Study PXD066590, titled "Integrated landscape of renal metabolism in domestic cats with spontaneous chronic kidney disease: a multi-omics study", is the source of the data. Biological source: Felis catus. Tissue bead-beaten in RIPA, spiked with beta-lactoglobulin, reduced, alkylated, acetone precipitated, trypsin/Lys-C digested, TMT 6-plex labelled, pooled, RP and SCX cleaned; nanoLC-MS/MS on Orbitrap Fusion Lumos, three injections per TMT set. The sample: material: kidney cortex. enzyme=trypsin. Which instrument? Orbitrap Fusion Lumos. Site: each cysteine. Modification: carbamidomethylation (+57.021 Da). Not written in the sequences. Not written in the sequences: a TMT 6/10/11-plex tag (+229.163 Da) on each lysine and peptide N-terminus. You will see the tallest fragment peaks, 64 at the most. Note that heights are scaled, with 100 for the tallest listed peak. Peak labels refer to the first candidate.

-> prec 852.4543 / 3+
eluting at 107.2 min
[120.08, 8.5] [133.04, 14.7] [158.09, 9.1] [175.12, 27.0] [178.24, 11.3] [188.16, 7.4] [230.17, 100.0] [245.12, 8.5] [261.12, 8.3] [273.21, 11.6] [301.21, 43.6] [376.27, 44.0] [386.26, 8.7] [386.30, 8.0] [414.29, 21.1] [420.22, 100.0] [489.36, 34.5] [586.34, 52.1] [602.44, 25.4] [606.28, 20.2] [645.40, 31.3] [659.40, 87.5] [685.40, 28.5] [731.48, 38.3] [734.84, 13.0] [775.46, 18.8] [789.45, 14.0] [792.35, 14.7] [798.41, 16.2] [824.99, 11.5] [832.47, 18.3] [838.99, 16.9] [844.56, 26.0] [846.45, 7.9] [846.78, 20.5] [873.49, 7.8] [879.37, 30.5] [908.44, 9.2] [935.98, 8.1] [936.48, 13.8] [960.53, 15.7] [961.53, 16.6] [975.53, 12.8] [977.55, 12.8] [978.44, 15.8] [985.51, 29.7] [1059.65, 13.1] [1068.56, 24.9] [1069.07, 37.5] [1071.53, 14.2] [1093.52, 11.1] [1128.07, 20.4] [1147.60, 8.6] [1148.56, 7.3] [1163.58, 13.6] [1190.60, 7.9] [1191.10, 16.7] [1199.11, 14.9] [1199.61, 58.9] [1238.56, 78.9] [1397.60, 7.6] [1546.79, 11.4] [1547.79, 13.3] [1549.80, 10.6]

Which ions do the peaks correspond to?
230.17 = tag ion, 420.22 = y4, 659.40 = b8++, 1238.56 = y12, 586.34 = b4, 301.21 = b1, 1069.07 = b16++ iso1, 879.37 = y9, 985.51 = y16++, 685.40 = b5, 175.12 = y1, 1068.56 = b16++, 414.29 = b2, 846.78 = precursor-NH3+++, 1128.07 = y19++, 606.28 = y6, 832.47 = b6, 838.99 = b11++, 961.53 = b7 iso1, 798.41 = y13++, 978.44 = y10, 960.53 = b7, 792.35 = y8, 1071.53 = y18++, 789.45 = b10++, 936.48 = y15++ iso1, 975.53 = b14++, 273.21 = a1, 158.09 = y1-NH3, 1147.60 = b18++, 120.08 = immonium F, 245.12 = y2-NH3, 261.12 = internal PY, 935.98 = y15++, 386.30 = a2, 846.45 = precursor-H2O+++, 873.49 = b12-H2O++

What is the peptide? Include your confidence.
AIGDVFQKPYVSGEADSASR 99%

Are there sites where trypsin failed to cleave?
It has none.

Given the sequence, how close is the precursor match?
m/z calculated: 852.4550. Resulting error: -0.9 ppm.

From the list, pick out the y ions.
y1, y4, y6, y8, y9, y10, y12, y13, y15, y16, y18 and y19.